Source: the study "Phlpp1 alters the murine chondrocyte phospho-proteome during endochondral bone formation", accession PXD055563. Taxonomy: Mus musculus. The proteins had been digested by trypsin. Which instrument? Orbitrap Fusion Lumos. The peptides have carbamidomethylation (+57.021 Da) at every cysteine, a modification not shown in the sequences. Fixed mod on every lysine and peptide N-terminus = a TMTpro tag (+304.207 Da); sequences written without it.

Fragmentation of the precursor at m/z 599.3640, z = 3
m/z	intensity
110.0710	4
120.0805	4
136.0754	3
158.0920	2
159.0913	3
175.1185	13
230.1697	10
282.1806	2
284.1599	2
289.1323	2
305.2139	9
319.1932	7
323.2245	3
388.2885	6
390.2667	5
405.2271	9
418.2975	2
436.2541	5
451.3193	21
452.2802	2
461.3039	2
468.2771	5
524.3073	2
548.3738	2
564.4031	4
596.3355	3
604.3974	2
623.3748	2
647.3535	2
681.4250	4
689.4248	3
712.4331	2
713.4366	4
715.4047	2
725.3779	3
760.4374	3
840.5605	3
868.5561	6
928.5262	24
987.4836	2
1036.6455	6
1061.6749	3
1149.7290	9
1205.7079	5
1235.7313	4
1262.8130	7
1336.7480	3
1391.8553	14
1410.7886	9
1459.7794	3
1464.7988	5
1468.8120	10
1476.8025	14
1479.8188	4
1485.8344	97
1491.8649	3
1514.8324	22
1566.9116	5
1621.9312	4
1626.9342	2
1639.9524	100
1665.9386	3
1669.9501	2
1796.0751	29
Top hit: MKPALLEVMR
Confidence: 99%
Modified residues: only the fixed ones; Calculated mass: 1795.0709 Da; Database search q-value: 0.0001; Organism: Mus musculus; Order not fixed by the main ion series: P3-A4, V8-M9
Matched peaks: p 1796.0751, y(8) 928.5262, b(7) 1391.8553, y(1) 175.1185, b(5) 1149.7290, tag ion 305.2139, y(3) 405.2271, b(6) 1262.8130, b(4) 1036.6455, b(2) 868.5561, b(1) 436.2541, a(2) 840.5605, y(6) 760.4374, y(2)-NH3 289.1323, y(5) 647.3535, y(1)-NH3 158.0920